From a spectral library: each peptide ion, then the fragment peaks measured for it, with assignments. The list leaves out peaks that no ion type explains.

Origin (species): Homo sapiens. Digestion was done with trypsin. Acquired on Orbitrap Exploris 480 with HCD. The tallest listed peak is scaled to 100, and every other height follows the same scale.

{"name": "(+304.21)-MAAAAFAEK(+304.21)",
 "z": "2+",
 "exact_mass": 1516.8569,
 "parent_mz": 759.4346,
 "mz_array": [120.080,285.155,305.213,408.259,435.251,436.253,451.319,479.295,506.288,507.290,550.333,562.350,578.327,580.361,621.369,649.364,651.398,692.407,720.401,750.427,798.465,839.474,867.469,869.503,910.511,938.506,940.539,1011.576,1039.551,1067.548,1082.613],
 "intensity_array": [4,2,39,26,3,89,70,8,2,61,10,5,77,46,9,86,66,6,100,14,64,14,74,60,2,52,51,40,5,53,52],
 "annotation": ["F immonium","internal AAAA","tag ion","a(1)","y(5)^2","b(1)","y(1)","a(2)","y(7)^2","b(2)","a(3)","y(2)-H2O","b(3)","y(2)","a(4)","b(4)","y(3)","a(5)","b(5)","parent-H2O^2","y(4)","a(6)","b(6)","y(5)","a(7)","b(7)","y(6)","y(7)","a(8)","b(8)","y(8)"]}
Estimated confidence: very high, 99%